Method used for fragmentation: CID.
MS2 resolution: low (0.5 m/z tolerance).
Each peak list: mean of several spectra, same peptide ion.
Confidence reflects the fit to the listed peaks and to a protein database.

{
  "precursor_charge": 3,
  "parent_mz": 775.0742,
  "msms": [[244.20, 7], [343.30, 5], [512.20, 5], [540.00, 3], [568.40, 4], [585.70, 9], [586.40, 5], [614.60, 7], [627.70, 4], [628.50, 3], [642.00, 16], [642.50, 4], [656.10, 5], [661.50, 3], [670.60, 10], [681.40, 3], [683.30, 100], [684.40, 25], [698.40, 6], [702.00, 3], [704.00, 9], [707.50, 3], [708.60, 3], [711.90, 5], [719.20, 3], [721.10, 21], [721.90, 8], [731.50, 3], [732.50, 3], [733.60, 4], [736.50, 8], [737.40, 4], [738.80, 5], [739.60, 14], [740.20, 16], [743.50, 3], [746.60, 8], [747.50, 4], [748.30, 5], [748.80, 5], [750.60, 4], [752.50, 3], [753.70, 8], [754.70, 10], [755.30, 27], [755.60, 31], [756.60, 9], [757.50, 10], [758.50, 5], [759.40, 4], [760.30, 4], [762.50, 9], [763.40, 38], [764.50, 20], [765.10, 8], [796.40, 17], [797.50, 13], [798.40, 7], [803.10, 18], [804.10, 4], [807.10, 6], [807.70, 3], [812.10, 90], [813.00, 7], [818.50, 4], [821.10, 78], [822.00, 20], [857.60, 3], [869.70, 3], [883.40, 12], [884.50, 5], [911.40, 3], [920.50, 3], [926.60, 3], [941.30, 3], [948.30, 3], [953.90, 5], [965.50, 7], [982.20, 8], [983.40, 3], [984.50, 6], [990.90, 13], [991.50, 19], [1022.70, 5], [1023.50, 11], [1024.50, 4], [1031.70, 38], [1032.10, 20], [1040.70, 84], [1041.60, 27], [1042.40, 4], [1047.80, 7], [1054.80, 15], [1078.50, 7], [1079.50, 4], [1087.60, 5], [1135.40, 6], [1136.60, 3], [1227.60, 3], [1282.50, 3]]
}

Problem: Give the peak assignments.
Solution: 244.20 [y2+ +PK] | 683.30 [y6+] | 796.40 [y7+ +I] | 883.40 [y8+ +S] | 984.50 [y9+ +T] | 965.50 [b9+] | 1078.50 [b10+ +L] | 642.00 [b12++ +GF] | 670.60 [b13++ +G] | 721.10 [b14++ +T] | 821.10 [b16++ +SI] | 926.60 [b18++ +PN] | 1040.70 [b20++ +EV] | 1023.50 [y10-H2O+] | 1031.70 [b20-H2O++] | 982.20 [b19-H2O++ or y19-H2O++] | 990.90 [b19++ or y19++] | 884.50 [y8+ isotope] | 1079.50 [b10+ isotope]

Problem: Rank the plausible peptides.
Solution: LNDGHFIPALGFGTSIPNEVPK, probability 99%

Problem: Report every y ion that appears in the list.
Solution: y2, y6, y7, y8 and y9.

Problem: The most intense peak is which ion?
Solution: The peak at m/z 683.30 is the ion y6+, which here means the last 6 residues (PNEVPK), charge 1+.

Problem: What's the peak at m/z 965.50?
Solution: m/z 965.50 is assigned as b9+, that is, the first 9 residues (LNDGHFIPA), charge 1+.